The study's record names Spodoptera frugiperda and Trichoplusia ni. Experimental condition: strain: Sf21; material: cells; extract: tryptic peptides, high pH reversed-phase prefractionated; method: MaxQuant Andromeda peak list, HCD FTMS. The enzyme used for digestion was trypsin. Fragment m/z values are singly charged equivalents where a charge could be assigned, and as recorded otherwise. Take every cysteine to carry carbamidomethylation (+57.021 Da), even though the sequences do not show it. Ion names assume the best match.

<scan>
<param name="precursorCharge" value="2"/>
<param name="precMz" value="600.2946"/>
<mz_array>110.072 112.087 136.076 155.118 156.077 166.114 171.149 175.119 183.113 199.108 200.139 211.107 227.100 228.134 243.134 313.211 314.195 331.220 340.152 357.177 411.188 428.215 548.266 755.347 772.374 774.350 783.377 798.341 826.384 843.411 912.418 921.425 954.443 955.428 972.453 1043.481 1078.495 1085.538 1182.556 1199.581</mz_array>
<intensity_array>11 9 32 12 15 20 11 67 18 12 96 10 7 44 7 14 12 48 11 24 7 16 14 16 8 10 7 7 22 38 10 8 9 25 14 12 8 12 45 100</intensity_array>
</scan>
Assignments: 175.119 = y1+ | 331.220 = y2+ | 772.374 = y5+ | 843.411 = y6+ | 972.453 = y7+ | 1085.538 = y8+ | 228.134 = b2+ | 357.177 = b3+ | 428.215 = b4+ | 313.211 = y2-H2O+ | 314.195 = y2-NH3+ | 755.347 = y5-NH3+ | 826.384 = y6-NH3+ | 954.443 = y7-H2O+ | 955.428 = y7-NH3+ | 211.107 = b2-NH3+ | 340.152 = b3-NH3+ | 411.188 = b4-NH3+ | 200.139 = a2+ | 1199.581 = precursor+ | 243.134 = int. LE | 112.087 = imm. R-NH3 | 136.076 = imm. Y
Peptide matches:
#1 NLEAYYDRR, probability 99%
Modified residues: none
Molecular formula: C52H78N16O17
Theoretical neutral mass: 1198.5731 Da
Matched intensity: 74%
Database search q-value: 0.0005
Neutral mass: 1198.575 Da